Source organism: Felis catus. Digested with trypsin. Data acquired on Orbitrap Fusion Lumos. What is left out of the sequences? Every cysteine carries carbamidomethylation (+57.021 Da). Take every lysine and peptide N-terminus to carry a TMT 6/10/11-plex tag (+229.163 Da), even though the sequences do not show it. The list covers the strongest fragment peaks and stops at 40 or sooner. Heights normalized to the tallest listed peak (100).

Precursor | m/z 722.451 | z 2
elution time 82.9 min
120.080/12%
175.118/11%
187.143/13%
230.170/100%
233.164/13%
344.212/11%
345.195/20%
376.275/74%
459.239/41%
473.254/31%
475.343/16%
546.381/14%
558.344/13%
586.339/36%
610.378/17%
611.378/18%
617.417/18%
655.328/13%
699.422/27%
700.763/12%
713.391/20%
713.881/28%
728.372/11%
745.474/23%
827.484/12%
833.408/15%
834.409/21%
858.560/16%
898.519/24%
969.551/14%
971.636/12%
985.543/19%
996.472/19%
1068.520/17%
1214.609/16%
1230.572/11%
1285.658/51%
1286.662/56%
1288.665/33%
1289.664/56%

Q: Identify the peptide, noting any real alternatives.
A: DQLIQAAVK (0.99)

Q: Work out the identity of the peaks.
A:
ion	m/z
y1+	376.275
y2+	475.343
y3+	546.381
y4+	617.417
y5+	745.474
y6+	858.560
y7+	971.636
b1+	345.195
b2+	473.254
b3+	586.339
b4+	699.422
b5+	827.484
b6+	898.519
b7+	969.551
a3+	558.344
cleaved tag	230.170

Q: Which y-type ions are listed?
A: y1, y2, y3, y4, y5, y6 and y7.

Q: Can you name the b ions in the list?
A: b1, b2, b3, b4, b5, b6 and b7.